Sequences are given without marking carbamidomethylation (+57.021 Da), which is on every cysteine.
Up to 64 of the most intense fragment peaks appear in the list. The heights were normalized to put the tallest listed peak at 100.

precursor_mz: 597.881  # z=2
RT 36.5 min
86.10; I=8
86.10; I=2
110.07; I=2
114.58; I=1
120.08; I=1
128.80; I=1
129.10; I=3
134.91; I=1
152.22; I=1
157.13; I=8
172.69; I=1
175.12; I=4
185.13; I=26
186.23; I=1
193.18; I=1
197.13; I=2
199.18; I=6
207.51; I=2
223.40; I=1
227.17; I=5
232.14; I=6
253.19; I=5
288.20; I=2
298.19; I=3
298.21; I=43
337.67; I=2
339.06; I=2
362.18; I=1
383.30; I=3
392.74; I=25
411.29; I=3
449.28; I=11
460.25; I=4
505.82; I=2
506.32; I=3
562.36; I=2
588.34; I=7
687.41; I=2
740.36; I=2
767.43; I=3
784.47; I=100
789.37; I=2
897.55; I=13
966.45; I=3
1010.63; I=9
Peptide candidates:
1) ALLLPVKVEGR: secure, 99%
Elemental formula: C55H99N15O14; Calculated mass: 1193.7496 Da; Matched intensity: 87%
Fragment assignments:
175.12 y1 +R
232.14 y2 +G
460.25 y4 +VE
588.34 y5 +K
687.41 y6 +V
784.47 y7 +P
392.74 y7^2+
897.55 y8 +L
449.28 y8^2+
1010.63 y9 +L
505.82 y9^2+
562.36 y10^2+ +L
185.13 b2 +AL
298.21 b3 +L
411.29 b4 +L
767.43 y7-NH3
157.13 a2
383.30 a4
197.13 internal PV
199.18 internal LL-CO
227.17 internal LL
86.10 Imm-L/I

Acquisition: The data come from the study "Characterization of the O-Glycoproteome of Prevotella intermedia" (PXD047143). The sample derives from Prevotella intermedia ATCC 25611 = DSM 20706. Experimental condition: strain: ATCC 25611. The protease here was trypsin. The spectra were recorded on Orbitrap Fusion Lumos.